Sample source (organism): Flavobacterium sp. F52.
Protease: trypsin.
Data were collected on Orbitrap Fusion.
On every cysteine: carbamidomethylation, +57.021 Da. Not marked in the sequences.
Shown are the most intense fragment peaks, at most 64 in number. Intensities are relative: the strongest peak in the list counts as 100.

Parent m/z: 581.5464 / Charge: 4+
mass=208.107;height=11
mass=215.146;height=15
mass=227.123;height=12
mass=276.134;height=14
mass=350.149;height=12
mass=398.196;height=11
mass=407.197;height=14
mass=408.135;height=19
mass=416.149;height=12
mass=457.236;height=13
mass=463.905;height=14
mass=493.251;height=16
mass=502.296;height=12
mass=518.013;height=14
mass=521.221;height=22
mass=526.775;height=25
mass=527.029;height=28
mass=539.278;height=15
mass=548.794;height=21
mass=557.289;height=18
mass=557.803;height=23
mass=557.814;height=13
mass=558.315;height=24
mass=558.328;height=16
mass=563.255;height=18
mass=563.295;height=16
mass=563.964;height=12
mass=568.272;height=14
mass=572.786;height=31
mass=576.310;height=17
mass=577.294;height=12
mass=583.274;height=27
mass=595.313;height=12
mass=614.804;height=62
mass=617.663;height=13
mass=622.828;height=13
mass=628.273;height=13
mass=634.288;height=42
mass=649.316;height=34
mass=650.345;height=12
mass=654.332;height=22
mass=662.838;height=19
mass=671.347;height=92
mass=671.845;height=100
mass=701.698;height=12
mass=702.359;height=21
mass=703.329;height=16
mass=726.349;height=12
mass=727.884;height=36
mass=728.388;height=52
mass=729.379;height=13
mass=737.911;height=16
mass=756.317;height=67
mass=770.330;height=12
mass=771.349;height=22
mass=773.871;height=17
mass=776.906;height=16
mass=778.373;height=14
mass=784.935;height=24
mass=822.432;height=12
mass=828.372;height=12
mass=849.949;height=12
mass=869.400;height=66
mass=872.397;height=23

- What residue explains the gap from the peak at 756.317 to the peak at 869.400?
  The spacing comes out at 113.083. That corresponds to leucine or isoleucine (L/I), residue mass 113.084.

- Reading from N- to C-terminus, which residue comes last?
  Arginine [R].

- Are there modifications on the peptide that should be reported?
  The answer is no.

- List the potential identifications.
  GYKDYELIIDKLTHASWDR
Confidence in the match: firm
Runners-up: none

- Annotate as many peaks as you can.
  int. DYEL 521.221, b(9)-H2O++ 539.278, y(9)++ 557.289, y(4) 563.255, b(14)+++ 563.964, parent-NH3++++ 577.294, y(10)++ 614.804, y(5) 634.288, y(11)-NH3++ 662.838, y(11)++ 671.347, y(11)++ iso1 671.845, y(17)+++ 701.698, y(12)++ 727.884, y(12)++ iso1 728.388, b(6) 756.317, y(6) 771.349, b(13)++ 776.906, b(7) 869.400, y(7) 872.397

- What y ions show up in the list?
  y4, y5, y6, y7, y9, y10, y11, y12 and y17.

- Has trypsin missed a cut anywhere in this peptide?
  Yes, 2: after K3 and K11.

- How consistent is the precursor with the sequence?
  That is an error of -3.4 ppm, since the calculated m/z is 581.5484.